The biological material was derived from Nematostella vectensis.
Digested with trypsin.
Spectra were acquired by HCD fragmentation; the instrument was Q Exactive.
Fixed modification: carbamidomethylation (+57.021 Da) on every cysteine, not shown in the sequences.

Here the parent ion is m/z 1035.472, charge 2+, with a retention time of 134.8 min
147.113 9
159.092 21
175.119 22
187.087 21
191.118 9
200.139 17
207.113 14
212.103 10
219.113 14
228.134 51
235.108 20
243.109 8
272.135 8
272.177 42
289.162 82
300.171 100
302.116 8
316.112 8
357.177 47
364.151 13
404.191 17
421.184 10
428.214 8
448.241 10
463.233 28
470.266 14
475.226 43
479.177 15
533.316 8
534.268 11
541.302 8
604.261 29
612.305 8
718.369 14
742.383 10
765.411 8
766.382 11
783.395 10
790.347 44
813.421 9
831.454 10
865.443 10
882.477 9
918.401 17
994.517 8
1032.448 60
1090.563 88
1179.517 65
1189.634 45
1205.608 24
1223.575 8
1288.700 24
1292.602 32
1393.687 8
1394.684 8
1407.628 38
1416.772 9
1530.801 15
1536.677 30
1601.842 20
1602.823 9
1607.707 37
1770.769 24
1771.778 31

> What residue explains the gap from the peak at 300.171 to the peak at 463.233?
Between the peaks lies a gap of 163.062, matching tyrosine (Y), for which the residue mass is 163.063.

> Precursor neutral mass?
With 1.00728 as the proton mass, (m/z − 1.00728) × 2 = 2068.929 Da.

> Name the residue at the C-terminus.
Arginine, i.e. R.

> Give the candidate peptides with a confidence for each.
LWYAEDLFNQWEADNR 99%

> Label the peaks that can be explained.
159.092 → immonium W
175.119 → y1
207.113 → internal YA-CO
235.108 → internal YA
243.109 → internal NQ
272.135 → y2-NH3
272.177 → a2
289.162 → y2
300.171 → b2
316.112 → internal AED
364.151 → internal YAE
404.191 → y3
421.184 → internal WYA
463.233 → b3
475.226 → y4
479.177 → internal YAED
534.268 → b4
790.347 → y6
918.401 → y7
1032.448 → y8
1179.517 → y9
1292.602 → y10
1407.628 → y11
1536.677 → y12
1607.707 → y13
1770.769 → y14
1771.778 → y14 13C
Probable co-eluting peptide: AFLSAADGIDDVEFGIVSDK, 2+, precursor 1035.01. Ions: y1 147.113, b2 219.113, y4 448.241, y7 765.411, y11 1223.575, y13 1393.687